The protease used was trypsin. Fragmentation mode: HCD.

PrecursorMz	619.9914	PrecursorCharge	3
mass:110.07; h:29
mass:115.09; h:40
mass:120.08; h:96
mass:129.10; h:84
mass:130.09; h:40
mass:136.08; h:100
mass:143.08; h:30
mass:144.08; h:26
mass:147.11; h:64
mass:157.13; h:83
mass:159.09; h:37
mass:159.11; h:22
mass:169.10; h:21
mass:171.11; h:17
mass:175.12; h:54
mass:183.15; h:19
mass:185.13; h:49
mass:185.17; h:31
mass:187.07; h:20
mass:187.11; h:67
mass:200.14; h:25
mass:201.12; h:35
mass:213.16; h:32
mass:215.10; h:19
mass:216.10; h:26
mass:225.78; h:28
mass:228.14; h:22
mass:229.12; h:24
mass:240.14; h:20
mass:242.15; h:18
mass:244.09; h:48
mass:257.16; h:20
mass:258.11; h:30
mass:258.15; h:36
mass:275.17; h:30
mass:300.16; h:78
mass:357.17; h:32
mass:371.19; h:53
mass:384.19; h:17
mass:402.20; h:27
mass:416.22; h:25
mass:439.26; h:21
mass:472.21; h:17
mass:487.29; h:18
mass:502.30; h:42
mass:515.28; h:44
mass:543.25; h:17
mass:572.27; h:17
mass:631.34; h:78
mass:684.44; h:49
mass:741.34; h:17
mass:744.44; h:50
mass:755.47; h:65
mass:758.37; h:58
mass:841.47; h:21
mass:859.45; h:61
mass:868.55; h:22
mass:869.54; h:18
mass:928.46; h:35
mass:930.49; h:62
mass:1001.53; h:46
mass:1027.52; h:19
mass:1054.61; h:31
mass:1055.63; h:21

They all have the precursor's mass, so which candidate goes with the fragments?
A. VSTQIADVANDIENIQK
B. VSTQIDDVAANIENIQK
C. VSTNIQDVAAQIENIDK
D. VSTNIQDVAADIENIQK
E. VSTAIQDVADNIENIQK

VSTNIQDVAADIENIQK, labeled D. For the b and y ions, the match counts are 8 for A, 7 for B, 9 for C, 11 for D and 6 for E.

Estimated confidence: 99%
Fragment ions:
- 129.10: y1-H2O
- 300.16: internal ADI
- 631.34: y5
- 187.11: b2
- 147.11: y1
- 930.49: y8
- 859.45: y7
- 758.37: b7
- 371.19: internal AADI
- 1001.53: y9
- 515.28: b5
- 502.30: y4
- 130.09: y1-NH3
- 258.15: y2-NH3
- 275.17: y2
- 258.11: internal AAD
- 402.20: b4
- 416.22: internal STNI
- 159.11: a2
- 169.10: b2-H2O
- 257.16: y2-H2O
- 487.29: a5
- 242.15: internal VAA
- 384.19: b4-H2O
- 472.21: internal DIEN
- 741.34: b7-NH3